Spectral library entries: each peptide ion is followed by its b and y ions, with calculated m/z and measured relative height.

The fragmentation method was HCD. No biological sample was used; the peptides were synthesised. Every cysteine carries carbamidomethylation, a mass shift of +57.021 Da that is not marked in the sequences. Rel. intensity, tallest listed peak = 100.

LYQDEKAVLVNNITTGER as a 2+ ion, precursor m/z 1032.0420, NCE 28
(175.119; 13)[y1]  (277.155; 13)[b2]  (304.162; 1)[y2]
(361.183; 9)[y3]  (405.213; 13)[b3]  (462.231; 12)[y4]
(520.240; 17)[b4]  (563.278; 25)[y5]  (649.283; 21)[b5]
(676.362; 7)[y6]  (707.904; 15)[y13 2+]  (772.426; 19)[y14 2+]
(777.378; 12)[b6]  (790.405; 13)[y7]  (829.939; 7)[y15 2+]
(848.415; 46)[b7]  (893.968; 21)[y16 2+]  (904.448; 63)[y8]
(947.483; 50)[b8]  (975.500; 10)[y17 2+]  (1003.517; 63)[y9]
(1060.567; 21)[b9]  (1116.601; 100)[y10]  (1159.636; 14)[b10]
(1215.669; 53)[y11]  (1286.706; 67)[y12]  (1414.801; 16)[y13]
(1500.806; 2)[b13]  (1543.844; 6)[y14]  (1658.871; 6)[y15]

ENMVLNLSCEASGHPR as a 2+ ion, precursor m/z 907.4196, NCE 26
(175.119; 14)[y1]  (244.093; 24)[b2]  (272.172; 68)[y2]
(375.133; 57)[b3]  (474.202; 22)[b4]  (553.284; 17)[y5]
(624.321; 19)[y6]  (670.822; 15)[y12 2+]  (720.357; 20)[y13 2+]
(753.364; 14)[y7]  (785.877; 18)[y14 2+]  (913.394; 31)[y8]
(1000.427; 100)[y9]  (1113.511; 39)[y10]  (1227.553; 97)[y11]
(1340.638; 82)[y12]  (1439.706; 20)[y13]  (1542.667; 21)[b14]

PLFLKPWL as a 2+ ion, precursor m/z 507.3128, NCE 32
(132.102; 22)[y1]  (211.144; 52)[b2]  (318.181; 11)[y2]
(358.213; 19)[b3]  (415.234; 100)[y3]  (543.329; 20)[y4]
(599.392; 5)[b5]  (656.413; 16)[y5]  (803.481; 41)[y6]
(916.565; 21)[y7]

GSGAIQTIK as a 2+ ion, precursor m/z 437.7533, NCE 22
(145.061; 39)[b2]  (147.113; 19)[y1]  (202.082; 8)[b3]
(260.197; 5)[y2]  (273.119; 26)[b4]  (301.697; 9)[y5 2+]
(337.216; 3)[y6 2+]  (361.245; 14)[y3]  (365.727; 14)[y7 2+]
(386.203; 8)[b5]  (409.243; 20)[y8 2+]  (489.303; 38)[y4]
(514.262; 2)[b6]  (602.387; 70)[y5]  (615.310; 2)[b7]
(673.424; 19)[y6]  (728.394; 2)[b8]  (730.446; 100)[y7]

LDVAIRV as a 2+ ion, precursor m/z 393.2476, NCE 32
(118.086; 2)[y1]  (229.118; 35)[b2]  (274.187; 6)[y2]
(328.187; 2)[b3]  (387.271; 22)[y3]  (458.309; 100)[y4]
(557.377; 97)[y5]  (672.404; 96)[y6]

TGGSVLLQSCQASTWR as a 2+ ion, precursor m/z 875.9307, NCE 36
(159.076; 13)[b2]  (175.119; 28)[y1]  (216.098; 20)[b3]
(303.130; 28)[b4]  (361.198; 14)[y2]  (402.198; 18)[b5]
(462.246; 11)[y3]  (515.282; 9)[b6]  (549.278; 21)[y4]
(620.315; 20)[y5]  (748.374; 15)[y6]  (908.404; 28)[y7]
(995.436; 93)[y8]  (1123.495; 100)[y9]  (1236.579; 91)[y10]
(1349.663; 54)[y11]  (1448.731; 6)[y12]

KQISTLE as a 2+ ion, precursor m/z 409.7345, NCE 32
(148.060; 100)[y1]  (257.161; 8)[b2]  (261.145; 17)[y2]
(370.245; 18)[b3]  (457.277; 5)[b4]  (558.325; 40)[b5]
(671.409; 12)[b6]

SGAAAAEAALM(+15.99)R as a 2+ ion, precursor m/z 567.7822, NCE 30
(145.061; 21)[b2]  (175.119; 11)[y1]  (216.098; 83)[b3]
(287.135; 50)[b4]  (322.154; 8)[y2]  (358.172; 42)[b5]
(389.200; 4)[y7 2+]  (424.718; 2)[y8 2+]  (429.209; 14)[b6]
(435.238; 14)[y3]  (460.237; 2)[y9 2+]  (495.755; 1)[y10 2+]
(506.276; 29)[y4]  (558.252; 6)[b7]  (577.313; 51)[y5]
(629.289; 4)[b8]  (700.326; 2)[b9]  (706.355; 64)[y6]
(777.392; 100)[y7]  (848.429; 66)[y8]  (919.467; 22)[y9]
(990.504; 2)[y10]

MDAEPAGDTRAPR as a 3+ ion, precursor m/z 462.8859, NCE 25
(247.075; 20)[b2]  (300.682; 16)[y5 2+]  (318.112; 11)[b3]
(386.707; 1)[y7 2+]  (422.225; 2)[y8 2+]  (447.154; 4)[b4]
(470.752; 100)[y9 2+]  (535.273; 16)[y10 2+]  (570.791; 74)[y11 2+]
(600.358; 2)[y5]  (628.305; 73)[y12 2+]